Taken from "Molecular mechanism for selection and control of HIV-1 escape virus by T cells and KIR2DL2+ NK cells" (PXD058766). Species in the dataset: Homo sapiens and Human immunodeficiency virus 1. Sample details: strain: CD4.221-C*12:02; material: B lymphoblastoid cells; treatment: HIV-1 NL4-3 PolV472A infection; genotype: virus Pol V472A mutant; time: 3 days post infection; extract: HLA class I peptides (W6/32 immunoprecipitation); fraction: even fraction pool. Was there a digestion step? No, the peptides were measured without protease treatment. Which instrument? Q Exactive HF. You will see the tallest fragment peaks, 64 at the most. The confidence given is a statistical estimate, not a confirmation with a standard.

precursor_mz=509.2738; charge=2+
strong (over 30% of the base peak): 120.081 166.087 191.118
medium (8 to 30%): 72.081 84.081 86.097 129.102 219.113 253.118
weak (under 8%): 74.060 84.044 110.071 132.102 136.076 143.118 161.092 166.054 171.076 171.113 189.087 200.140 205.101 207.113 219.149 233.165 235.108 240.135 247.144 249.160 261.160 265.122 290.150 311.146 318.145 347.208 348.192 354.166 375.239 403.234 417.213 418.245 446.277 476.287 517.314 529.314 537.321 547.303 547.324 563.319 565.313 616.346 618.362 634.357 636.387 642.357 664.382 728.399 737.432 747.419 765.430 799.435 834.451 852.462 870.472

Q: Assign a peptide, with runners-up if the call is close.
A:
1. FAAKFVTSF - 0.99

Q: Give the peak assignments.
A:
Imm-V	72.081
Imm-T	74.060
Imm-K-NH3	84.081
Imm-F	120.081
internal TS-CO	161.092
y_1	166.087
internal TS-H2O	171.076
internal TS	189.087
a_2	191.118
internal AK	200.140
b_2	219.113
internal FV-CO	219.149
y_2-H2O	235.108
internal FV	247.144
y_2	253.118
b_3	290.150
internal AKF	347.208
internal FVT	348.192
y_3	354.166
internal KFV	375.239
b_4	418.245
internal AKFV	446.277
internal KFVT	476.287
a_5	537.321
b_5-H2O	547.303
b_5	565.313
a_6	636.387
b_6	664.382
y_6	728.399
a_7	737.432
b_7-H2O	747.419
b_7	765.430
y_7	799.435
b_8-H2O	834.451
b_8	852.462
y_8	870.472

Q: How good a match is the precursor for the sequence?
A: The mass error is -0.1 ppm, as the calculated m/z is 509.2738.

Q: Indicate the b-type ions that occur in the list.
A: b2, b3, b4, b5, b6, b7 and b8.